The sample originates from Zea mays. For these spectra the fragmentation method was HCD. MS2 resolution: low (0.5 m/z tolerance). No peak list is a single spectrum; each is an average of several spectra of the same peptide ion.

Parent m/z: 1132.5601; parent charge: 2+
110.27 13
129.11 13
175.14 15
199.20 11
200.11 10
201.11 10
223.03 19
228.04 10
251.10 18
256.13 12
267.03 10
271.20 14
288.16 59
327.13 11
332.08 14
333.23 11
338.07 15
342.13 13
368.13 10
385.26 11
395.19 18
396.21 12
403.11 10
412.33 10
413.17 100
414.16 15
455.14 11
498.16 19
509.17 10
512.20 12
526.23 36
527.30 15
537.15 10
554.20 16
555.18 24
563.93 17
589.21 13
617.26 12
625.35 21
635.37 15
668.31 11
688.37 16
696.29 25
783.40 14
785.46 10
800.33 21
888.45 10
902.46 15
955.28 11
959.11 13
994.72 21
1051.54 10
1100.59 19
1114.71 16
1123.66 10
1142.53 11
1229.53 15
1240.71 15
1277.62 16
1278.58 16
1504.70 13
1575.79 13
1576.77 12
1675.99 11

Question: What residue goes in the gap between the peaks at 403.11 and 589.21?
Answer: The gap is 186.10, which matches tryptophan (W), residue mass 186.08.

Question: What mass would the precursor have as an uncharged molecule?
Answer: That works out to 2263.106 Da: (m/z − 1.00728) × 2.

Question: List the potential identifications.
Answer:
  FQHIVASTSSNGM[+15.9949]TVVWDLR (99%)

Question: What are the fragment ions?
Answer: 175.14 [y1] | 271.20 [y2-NH3] | 288.16 [y2] | 385.26 [a3 or y3-H2O] | 395.19 [b3-H2O] | 403.11 [y3] | 413.17 [b3] | 414.16 [b3 isotope] | 498.16 [a4] | 509.17 [b4-NH3] | 526.23 [b4] | 527.30 [b4 isotope] | 589.21 [y4] | 625.35 [b5] | 668.31 [a6] | 688.37 [y5] | 696.29 [b6] | 783.40 [b7] | 888.45 [y7] | 1123.66 [precursor-H2O(2+)] | 1229.53 [b12]

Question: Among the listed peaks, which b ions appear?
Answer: b3, b4, b5, b6, b7 and b12.

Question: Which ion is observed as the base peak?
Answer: It is b3 at m/z 413.17: the first 3 residues (FQH), charge 1+.